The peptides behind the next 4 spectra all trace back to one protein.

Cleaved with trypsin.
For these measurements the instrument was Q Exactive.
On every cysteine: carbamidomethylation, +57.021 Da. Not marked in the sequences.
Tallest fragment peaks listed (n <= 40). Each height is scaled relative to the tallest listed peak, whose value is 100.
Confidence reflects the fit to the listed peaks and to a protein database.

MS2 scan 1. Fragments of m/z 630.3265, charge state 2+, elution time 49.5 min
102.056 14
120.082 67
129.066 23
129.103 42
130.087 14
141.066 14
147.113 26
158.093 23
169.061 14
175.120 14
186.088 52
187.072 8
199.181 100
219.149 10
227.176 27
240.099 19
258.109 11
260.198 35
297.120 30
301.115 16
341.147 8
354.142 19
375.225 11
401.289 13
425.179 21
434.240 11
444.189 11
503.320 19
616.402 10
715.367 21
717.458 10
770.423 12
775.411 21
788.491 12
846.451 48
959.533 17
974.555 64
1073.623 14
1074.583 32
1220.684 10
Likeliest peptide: NADIACVDIIR 0.99
Annotated peaks:
| m/z | ion |
|---|---|
| 158.093 | a2 |
| 169.061 | b2-17 |
| 175.120 | y1 |
| 186.088 | b2 |
| 301.115 | b3 |
| 401.289 | y3 |
| 775.411 | y6 |
| 846.451 | y7 |
| 959.533 | y8 |
Likely co-fragmented peptide: LIEQGGAFVGEATIKDIK, charge 3, m/z 630.35; its peaks: y1 147.113, b2 227.176, y2 260.198, y3 375.225, y4 503.320, y5 616.402, y7 788.491, y9 974.555, y10 1073.623, y11 1220.684

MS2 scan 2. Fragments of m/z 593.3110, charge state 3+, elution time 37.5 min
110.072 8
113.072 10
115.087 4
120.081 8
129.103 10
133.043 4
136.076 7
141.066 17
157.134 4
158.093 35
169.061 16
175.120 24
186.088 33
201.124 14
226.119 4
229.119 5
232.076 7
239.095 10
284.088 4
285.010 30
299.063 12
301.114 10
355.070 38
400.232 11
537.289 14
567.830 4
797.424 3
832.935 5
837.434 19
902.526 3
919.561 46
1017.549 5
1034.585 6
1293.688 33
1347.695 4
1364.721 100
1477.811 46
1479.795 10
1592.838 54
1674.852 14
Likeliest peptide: NADIACVDIIRHPQR 0.99
Annotated peaks:
| m/z | ion |
|---|---|
| 110.072 | Imm-H |
| 133.043 | Imm-C(cam) |
| 158.093 | a2 |
| 169.061 | b2-17 |
| 175.120 | y1 |
| 186.088 | b2 |
| 201.124 | DI-28 internal |
| 226.119 | PQ internal |
| 229.119 | DI internal |
| 232.076 | AC internal |
| 284.088 | b3-17 |
| 301.114 | b3 |
| 400.232 | y3 |
| 537.289 | y4 |
| 902.526 | y7-17 |
| 919.561 | y7 |
| 1034.585 | y8 |
| 1293.688 | y10 |
| 1347.695 | y11-17 |
| 1364.721 | y11 |
| 1477.811 | y12 |
| 1592.838 | y13 |

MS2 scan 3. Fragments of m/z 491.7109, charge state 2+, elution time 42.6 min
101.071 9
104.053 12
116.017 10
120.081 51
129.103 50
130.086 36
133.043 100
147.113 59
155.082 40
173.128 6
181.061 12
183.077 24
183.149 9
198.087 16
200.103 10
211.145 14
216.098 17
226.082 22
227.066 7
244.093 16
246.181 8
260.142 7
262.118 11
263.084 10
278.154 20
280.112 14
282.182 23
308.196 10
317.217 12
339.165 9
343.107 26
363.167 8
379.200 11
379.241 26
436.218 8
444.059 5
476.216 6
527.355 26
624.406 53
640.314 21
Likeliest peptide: [Gln->pyro-Glu]-QACFNTMK 0.99
Annotated peaks:
| m/z | ion |
|---|---|
| 101.071 | Imm-Q |
| 104.053 | Imm-M |
| 120.081 | Imm-F |
| 129.103 | y1-18 |
| 130.086 | y1-17 |
| 133.043 | Imm-C(cam) |
| 147.113 | y1 |
| 155.082 | a2 |
| 183.077 | b2 |
| 260.142 | y2-18 |
| 278.154 | y2 |
| 343.107 | b3 |
| 363.167 | FNT internal |
| 379.200 | y3 |
| 476.216 | y4-17 |
| 640.314 | y5 |

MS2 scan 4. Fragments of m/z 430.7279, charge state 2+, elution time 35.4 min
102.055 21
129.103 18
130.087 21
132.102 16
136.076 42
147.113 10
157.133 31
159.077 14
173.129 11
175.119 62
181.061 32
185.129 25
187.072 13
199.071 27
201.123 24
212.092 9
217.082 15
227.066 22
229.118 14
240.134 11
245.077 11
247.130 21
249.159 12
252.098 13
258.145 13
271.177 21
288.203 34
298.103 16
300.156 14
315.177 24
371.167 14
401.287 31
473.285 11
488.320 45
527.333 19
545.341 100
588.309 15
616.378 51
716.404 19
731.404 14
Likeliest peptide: EDAGSLLR 0.99
Annotated peaks:
| m/z | ion |
|---|---|
| 102.055 | a1 |
| 159.077 | DA-28 internal |
| 173.129 | SL-28 internal |
| 175.119 | y1 |
| 187.072 | DA internal |
| 201.123 | SL internal |
| 217.082 | a2 |
| 227.066 | b2-18 |
| 240.134 | GSL-18 internal |
| 245.077 | b2 |
| 258.145 | GSL internal |
| 271.177 | y2-17 |
| 288.203 | y2 |
| 298.103 | b3-18 |
| 401.287 | y3 |
| 488.320 | y4 |
| 527.333 | y5-18 |
| 545.341 | y5 |
| 616.378 | y6 |
| 731.404 | y7 |

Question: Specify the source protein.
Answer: Small ribosomal subunit protein uS3 (rpsC, A0A0B7H212, Treponema phagedenis).

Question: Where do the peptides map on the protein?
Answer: NADIACVDIIR (51-61), NADIACVDIIRHPQR (51-65), QACFNTMK (138-145), EDAGSLLR (216-223).

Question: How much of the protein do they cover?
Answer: Coverage 12% (31/251 residues).